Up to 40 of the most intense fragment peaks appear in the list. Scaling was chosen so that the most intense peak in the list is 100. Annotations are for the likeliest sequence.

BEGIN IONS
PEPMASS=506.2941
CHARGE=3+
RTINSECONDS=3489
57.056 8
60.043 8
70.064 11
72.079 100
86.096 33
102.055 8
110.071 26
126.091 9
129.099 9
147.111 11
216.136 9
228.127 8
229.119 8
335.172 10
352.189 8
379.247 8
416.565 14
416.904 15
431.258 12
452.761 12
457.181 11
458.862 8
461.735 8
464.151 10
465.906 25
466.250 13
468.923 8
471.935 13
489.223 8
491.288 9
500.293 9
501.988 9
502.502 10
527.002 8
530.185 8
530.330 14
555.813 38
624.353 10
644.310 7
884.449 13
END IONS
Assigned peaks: y9++ at 555.813 | y10++ +H at 624.353 | y10+++ at 416.565 | b8++ at 452.761 | prec-H2O+++ at 500.293 | immonium P at 70.064 | immonium V at 72.079 | immonium L/I at 86.096 | immonium H at 110.071
Top candidate: LGVHPMLRPFPPR
Probability: 90%
Mods: none
Calculated mass: 1515.8497 Da
Precursor error: +7.1 ppm
Explained intensity: 45%
Bond coverage: 3 of 12
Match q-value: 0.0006
Residues whose order the peaks leave open: L1-V3, P5-R8, P9-R13

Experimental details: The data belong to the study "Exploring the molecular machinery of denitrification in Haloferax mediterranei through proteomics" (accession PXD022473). Sample organism: Haloferax mediterranei ATCC 33500. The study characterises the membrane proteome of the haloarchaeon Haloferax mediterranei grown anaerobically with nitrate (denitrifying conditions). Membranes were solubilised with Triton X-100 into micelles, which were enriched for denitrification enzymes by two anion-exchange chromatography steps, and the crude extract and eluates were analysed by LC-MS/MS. Experimental condition: strain: R-4 (ATCC 33500); material: membrane fraction (detergent micelles); genotype: wild type; treatment: anaerobic with 50 mM nitrate (denitrifying); time: 6 days anaerobic incubation; medium: 20% salt water with 0.5% yeast extract; extract: Triton X-100 solubilised membrane proteins; method: reversed-phase peptide LC, positive ESI QTOF, Auto MS/MS. The protease here was trypsin. Which fragmentation method? CID.